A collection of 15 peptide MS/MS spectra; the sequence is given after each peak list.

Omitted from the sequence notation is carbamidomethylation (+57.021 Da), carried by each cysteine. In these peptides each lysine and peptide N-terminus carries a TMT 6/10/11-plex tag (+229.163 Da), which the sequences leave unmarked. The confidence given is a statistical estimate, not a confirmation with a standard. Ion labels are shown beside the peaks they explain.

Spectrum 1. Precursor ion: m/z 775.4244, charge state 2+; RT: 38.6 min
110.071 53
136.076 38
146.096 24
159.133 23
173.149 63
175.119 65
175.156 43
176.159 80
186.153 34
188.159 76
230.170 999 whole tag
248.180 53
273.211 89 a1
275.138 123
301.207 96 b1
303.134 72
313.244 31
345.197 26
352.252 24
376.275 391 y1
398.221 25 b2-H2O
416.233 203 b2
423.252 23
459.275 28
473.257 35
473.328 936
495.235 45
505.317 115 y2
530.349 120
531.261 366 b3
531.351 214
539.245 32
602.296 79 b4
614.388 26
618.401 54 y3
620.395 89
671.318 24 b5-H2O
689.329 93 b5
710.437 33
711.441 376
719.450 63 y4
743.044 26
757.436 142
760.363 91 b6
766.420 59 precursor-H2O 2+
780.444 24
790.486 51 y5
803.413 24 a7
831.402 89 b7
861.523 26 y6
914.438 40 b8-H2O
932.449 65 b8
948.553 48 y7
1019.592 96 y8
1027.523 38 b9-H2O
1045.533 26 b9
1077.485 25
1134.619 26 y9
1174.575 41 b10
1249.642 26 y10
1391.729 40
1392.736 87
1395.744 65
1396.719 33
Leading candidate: ADDASAATIEK - near certain
Formula: C60[13C]8H114N14[15N]2O24 | Bond coverage: 10 of 10 | Source protein: WW domain-binding protein 11 (Wbp11, Q923D5) | Order taken from the database: none

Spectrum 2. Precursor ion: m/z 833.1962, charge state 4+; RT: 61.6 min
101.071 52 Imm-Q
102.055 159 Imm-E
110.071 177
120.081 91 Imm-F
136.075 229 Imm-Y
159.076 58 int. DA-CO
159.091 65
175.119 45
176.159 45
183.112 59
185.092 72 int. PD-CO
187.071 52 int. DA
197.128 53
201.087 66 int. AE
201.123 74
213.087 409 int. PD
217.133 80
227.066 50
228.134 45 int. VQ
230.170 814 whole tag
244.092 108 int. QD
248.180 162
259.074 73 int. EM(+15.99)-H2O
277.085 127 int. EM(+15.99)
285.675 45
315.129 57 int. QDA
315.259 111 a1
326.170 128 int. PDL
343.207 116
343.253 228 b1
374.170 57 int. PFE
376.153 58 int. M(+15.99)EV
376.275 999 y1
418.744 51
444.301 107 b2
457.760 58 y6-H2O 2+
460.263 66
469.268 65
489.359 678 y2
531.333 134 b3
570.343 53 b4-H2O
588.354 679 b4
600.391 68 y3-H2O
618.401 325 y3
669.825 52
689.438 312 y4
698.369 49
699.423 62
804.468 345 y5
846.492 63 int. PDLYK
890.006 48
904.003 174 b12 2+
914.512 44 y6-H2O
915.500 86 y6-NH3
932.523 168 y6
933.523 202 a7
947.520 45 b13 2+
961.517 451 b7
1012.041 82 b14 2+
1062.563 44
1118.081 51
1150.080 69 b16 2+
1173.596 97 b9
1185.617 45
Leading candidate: ITSGPFEPDLYKSEM(+15.99)EVQDAELK - very likely
Formula: C140[13C]12H240N29[15N]3O48S | Bond coverage: 16 of 22 | Source protein: Proliferation-associated protein 2G4 (Pa2g4, P50580) | Order taken from the database: P5-E7, P8-D9, L10-K12, M15-E16

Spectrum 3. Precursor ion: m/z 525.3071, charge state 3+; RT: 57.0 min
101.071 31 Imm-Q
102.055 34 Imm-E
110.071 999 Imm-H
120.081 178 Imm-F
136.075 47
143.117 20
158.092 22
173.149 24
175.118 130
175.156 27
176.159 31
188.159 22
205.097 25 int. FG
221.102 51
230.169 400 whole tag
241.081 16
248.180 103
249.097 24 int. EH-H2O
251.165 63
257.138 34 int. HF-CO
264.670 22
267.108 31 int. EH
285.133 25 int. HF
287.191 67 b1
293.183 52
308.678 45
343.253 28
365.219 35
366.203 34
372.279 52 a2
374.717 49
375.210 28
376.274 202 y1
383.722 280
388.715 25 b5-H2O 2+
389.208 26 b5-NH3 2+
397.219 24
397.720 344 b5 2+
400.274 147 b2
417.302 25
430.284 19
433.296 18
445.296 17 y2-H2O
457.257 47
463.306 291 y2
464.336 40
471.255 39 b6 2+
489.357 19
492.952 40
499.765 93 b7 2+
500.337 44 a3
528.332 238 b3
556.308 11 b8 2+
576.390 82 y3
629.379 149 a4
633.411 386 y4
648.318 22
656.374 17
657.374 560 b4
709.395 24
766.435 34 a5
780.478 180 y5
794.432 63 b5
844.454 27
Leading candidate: GIQEHFGLSK - near certain
Formula: C66[13C]8H118N16[15N]2O19 | Bond coverage: 9 of 9 | Source protein: N-acetylgalactosamine kinase (Galk2, Q68FH4) | Order taken from the database: none

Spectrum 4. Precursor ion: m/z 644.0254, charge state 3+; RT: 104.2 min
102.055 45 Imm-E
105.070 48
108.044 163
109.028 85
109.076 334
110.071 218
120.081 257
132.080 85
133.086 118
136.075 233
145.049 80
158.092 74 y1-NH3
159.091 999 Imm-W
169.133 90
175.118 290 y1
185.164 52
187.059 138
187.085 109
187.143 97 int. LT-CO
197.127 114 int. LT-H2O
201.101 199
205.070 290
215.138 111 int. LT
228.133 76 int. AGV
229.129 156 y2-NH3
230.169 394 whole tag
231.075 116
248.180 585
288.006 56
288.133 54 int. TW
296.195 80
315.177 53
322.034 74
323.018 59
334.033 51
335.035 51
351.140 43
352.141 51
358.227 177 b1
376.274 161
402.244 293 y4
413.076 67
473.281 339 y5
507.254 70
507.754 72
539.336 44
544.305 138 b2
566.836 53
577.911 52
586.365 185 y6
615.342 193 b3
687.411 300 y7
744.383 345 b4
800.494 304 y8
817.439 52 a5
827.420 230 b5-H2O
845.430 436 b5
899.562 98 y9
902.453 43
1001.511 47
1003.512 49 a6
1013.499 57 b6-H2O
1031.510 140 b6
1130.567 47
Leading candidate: QWAETWVLTLAGVAR - near certain
Formula: C87[13C]4H141N22[15N]O23 | Bond coverage: 12 of 14 | Source protein: Protein MON2 homolog (Mon2, Q80TL7) | Order taken from the database: G12-A14

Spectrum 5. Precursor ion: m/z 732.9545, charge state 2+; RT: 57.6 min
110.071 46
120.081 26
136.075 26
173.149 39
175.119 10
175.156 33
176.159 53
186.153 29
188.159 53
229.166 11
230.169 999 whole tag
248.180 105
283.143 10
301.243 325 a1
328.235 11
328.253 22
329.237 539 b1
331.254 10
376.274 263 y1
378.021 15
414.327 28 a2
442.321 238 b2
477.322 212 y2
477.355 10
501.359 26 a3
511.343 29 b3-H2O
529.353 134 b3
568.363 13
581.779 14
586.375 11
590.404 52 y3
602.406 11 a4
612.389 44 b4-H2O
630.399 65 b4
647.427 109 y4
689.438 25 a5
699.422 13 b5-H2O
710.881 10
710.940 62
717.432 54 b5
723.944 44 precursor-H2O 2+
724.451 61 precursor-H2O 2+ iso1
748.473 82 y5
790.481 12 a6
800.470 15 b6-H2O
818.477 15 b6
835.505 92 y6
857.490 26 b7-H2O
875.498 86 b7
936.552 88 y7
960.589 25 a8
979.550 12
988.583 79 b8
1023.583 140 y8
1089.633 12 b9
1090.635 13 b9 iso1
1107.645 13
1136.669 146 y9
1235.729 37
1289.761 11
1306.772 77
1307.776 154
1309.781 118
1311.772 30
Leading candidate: VLSTSTGLTK - near certain
Formula: C59[13C]8H119N13[15N]2O20 | Bond coverage: 9 of 9 | Source protein: RNA-binding protein 26 (Rbm26, Q6NZN0) | Order taken from the database: none

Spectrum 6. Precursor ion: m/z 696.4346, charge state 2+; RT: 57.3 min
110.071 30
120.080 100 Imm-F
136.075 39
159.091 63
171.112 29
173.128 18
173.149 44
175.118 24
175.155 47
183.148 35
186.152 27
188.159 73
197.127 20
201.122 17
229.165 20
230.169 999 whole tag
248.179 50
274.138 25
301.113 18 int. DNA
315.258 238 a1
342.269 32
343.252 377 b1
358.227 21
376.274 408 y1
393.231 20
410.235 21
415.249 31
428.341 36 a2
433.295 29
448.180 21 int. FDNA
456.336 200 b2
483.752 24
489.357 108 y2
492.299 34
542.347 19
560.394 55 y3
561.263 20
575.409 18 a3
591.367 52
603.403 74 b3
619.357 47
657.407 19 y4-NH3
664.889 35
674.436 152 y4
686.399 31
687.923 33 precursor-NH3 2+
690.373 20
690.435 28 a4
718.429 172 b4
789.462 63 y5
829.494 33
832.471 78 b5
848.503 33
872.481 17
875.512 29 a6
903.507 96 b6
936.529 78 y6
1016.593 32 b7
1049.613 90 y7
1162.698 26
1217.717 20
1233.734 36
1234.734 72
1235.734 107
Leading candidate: ILFDNAIK - near certain
Formula: C60[13C]8H112N12[15N]2O16 | Bond coverage: 7 of 7 | Source protein: Asparagine synthetase [glutamine-hydrolyzing] (Asns, Q61024) | Order taken from the database: none

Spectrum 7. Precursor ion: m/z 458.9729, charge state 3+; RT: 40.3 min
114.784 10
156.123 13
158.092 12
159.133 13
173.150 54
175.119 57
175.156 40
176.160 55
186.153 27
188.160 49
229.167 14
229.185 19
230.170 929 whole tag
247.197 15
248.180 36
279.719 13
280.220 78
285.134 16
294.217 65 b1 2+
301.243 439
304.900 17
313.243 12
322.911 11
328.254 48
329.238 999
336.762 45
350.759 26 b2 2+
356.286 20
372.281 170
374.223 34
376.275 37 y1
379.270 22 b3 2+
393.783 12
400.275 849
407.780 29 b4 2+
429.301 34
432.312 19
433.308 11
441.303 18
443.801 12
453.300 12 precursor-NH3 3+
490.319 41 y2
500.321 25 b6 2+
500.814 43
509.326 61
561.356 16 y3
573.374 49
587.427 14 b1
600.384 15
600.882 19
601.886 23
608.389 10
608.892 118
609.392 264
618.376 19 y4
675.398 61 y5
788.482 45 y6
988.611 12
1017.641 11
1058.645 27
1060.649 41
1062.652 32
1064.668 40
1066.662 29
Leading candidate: KLGGANK - very likely
Formula: C53[13C]12H114N13[15N]3O15 | Bond coverage: 6 of 6 | Source protein: Structural maintenance of chromosomes protein 1A (Smc1a, Q9CU62) | Order taken from the database: none

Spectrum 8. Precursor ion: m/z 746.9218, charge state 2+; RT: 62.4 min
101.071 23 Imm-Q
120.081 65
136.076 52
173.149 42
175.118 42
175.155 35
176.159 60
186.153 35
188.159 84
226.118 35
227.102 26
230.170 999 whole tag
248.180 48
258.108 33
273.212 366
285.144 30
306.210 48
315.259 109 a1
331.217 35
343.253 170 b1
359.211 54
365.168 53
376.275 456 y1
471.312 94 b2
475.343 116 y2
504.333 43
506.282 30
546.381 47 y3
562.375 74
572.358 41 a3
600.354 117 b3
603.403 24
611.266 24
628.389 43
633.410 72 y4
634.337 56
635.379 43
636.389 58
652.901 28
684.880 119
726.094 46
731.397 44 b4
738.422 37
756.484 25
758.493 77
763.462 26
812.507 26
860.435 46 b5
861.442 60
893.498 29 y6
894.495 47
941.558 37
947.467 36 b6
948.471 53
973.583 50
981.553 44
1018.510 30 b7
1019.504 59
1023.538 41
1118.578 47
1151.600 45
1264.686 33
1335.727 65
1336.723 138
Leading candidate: LQEMESAVK - near certain
Formula: C59[13C]8H115N13[15N]2O20S | Bond coverage: 8 of 8 | Source protein: Myosin-9 (Myh9, Q8VDD5) | Order taken from the database: none

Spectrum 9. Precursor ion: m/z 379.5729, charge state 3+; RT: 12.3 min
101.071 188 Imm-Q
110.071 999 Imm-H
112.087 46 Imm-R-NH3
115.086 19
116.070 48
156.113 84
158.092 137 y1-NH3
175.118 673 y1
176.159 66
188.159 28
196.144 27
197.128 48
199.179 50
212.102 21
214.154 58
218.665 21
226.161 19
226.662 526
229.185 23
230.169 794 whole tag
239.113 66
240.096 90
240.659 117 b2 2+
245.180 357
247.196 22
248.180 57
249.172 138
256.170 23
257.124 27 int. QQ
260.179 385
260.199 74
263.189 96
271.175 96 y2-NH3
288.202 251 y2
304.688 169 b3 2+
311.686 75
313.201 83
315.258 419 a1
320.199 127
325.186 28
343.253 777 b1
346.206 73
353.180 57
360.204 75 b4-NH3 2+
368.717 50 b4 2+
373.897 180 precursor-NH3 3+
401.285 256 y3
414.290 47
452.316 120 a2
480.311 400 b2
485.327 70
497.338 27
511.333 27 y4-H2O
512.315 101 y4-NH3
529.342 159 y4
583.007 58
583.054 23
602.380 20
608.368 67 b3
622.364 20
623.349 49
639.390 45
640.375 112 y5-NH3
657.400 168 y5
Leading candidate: IHQQIIR - near certain
Formula: C48[13C]4H90N15[15N]O12 | Bond coverage: 6 of 6 | Source protein: Microtubule-actin cross-linking factor 1, isoforms 6/7 (Macf1, Q69ZZ9) | Order taken from the database: none

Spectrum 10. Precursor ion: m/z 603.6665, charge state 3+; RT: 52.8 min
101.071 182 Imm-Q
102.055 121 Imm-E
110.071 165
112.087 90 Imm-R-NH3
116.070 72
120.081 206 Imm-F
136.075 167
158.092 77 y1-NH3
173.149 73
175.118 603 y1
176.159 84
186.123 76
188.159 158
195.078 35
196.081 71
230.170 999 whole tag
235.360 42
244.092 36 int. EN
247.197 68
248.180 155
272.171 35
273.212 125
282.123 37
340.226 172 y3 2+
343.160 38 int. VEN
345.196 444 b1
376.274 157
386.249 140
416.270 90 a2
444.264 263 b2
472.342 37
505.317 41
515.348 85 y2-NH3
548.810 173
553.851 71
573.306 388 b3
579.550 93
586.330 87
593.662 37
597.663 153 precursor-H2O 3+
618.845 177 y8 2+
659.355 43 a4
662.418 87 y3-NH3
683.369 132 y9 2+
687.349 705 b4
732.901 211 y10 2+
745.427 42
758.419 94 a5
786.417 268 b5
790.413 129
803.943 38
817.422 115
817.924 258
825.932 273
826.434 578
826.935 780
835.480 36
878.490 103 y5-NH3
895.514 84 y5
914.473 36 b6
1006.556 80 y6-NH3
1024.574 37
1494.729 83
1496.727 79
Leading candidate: DVENVQSEFKR - near certain
Formula: C73[13C]8H131N19[15N]2O25 | Bond coverage: 8 of 10 | Order taken from the database: S7-E8, F9-K10

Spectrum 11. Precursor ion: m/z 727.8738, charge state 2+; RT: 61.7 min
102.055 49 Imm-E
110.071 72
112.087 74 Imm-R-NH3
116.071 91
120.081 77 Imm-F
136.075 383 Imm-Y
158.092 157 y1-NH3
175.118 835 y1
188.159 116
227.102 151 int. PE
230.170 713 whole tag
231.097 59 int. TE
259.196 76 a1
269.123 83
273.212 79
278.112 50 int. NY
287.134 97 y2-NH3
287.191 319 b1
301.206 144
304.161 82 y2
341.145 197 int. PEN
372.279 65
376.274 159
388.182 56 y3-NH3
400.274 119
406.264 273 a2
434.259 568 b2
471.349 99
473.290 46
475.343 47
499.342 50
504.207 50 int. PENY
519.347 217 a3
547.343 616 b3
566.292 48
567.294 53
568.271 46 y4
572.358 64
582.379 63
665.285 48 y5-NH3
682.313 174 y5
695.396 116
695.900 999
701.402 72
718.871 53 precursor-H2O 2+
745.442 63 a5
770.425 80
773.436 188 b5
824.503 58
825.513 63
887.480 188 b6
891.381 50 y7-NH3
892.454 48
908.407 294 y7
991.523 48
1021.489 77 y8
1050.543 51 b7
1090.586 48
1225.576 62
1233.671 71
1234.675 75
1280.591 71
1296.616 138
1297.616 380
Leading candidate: GFLPENYTER - near certain
Formula: C63[13C]4H100N15[15N]O20 | Bond coverage: 8 of 9 | Source protein: Ubiquitin-associated and SH3 domain-containing protein A (Ubash3a, Q3V3E1) | Order taken from the database: P4-E5

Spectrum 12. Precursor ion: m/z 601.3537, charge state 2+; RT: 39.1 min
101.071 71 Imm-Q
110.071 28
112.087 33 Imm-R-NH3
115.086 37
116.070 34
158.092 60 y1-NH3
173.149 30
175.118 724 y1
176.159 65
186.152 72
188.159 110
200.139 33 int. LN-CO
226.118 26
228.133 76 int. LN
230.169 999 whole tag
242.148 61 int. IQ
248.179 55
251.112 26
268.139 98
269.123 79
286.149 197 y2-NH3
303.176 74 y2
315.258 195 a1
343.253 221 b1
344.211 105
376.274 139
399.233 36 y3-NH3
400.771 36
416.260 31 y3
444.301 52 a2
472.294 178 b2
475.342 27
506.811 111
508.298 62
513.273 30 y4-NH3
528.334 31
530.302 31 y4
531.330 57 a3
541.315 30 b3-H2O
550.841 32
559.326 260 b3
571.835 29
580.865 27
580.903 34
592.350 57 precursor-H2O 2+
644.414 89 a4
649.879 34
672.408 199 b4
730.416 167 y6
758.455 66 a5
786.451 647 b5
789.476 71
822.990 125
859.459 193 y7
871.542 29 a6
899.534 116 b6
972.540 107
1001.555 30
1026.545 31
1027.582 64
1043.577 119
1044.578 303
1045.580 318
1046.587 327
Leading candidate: LESLNIQR - near certain
Formula: C49[13C]4H93N14[15N]O16 | Bond coverage: 7 of 7 | Source protein: Eukaryotic translation initiation factor 3 subunit A (Eif3a, P23116) | Order taken from the database: none

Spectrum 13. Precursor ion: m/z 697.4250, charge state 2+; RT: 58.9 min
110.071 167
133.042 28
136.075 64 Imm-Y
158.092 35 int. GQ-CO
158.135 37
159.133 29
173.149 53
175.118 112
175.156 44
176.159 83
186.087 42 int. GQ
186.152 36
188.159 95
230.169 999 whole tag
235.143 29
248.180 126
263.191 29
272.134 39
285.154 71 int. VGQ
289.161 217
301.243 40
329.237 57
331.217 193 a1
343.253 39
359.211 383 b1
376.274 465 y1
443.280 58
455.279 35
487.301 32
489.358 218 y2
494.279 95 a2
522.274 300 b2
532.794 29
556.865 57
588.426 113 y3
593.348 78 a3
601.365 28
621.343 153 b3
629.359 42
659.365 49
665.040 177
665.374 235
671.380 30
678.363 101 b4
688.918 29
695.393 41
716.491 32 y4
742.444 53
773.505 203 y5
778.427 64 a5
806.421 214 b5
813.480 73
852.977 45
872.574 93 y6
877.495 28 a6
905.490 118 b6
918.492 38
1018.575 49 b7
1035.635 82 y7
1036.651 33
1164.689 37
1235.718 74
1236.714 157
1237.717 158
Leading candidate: EYVGQVLK - near certain
Formula: C59[13C]8H110N12[15N]2O17 | Bond coverage: 7 of 7 | Source protein: Interferon regulatory factor 3 (Irf3, P70671) | Order taken from the database: none

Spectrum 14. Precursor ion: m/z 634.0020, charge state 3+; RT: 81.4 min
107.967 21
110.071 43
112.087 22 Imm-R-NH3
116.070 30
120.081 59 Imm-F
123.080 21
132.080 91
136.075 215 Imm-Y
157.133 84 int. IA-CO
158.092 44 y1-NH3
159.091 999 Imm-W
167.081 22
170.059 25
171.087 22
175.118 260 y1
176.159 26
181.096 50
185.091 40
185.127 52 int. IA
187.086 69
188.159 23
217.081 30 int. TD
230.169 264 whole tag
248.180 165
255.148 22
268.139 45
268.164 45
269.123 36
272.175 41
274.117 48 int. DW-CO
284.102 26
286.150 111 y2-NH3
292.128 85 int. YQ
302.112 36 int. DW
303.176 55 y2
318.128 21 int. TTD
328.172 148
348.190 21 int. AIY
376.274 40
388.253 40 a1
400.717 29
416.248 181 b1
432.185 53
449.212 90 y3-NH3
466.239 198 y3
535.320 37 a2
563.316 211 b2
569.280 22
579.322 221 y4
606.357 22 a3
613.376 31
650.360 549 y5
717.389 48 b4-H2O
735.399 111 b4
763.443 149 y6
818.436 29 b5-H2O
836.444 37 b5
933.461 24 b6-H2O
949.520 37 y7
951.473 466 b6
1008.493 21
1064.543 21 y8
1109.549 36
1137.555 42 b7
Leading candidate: WFATTDWIAIYQR - near certain
Formula: C89[13C]4H131N20[15N]O22 | Bond coverage: 11 of 12 | Order taken from the database: A3-T4

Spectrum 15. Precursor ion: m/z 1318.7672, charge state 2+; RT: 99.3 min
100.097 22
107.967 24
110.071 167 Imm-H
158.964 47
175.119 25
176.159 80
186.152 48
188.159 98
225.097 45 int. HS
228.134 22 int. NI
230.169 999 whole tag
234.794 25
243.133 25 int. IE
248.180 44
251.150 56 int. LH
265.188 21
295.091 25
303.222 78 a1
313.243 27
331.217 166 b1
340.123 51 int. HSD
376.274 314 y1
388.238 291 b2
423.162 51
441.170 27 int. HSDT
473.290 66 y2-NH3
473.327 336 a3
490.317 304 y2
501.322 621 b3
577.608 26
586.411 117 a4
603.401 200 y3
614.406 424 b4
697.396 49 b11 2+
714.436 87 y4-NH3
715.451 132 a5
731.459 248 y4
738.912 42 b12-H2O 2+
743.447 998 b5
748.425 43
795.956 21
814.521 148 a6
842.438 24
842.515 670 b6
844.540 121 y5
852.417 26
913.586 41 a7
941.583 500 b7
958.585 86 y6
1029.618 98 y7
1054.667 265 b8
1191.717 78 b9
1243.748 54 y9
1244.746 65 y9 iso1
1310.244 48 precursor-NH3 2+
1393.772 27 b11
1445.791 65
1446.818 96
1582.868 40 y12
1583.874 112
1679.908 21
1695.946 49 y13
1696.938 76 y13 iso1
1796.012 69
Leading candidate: TGLIEVVLHSDTIANIQLNK - near certain
Formula: C112[13C]8H204N28[15N]2O35 | Bond coverage: 17 of 19 | Order taken from the database: S10-D11, T12-I13

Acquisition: Sample from Mus musculus. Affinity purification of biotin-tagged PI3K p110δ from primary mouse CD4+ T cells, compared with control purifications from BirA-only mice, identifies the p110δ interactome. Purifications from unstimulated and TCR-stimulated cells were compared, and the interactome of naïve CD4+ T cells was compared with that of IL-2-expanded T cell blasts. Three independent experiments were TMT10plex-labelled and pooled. Conditions of this sample: material: CD4+ T cell blasts; extract: streptavidin affinity purification; mixed: p110δ-AviTag vs control pull-down, unstimulated vs TCR-stimulated. Digestion of the proteins employed trypsin. Tandem mass spectra were obtained on Q Exactive Plus by means of HCD fragmentation.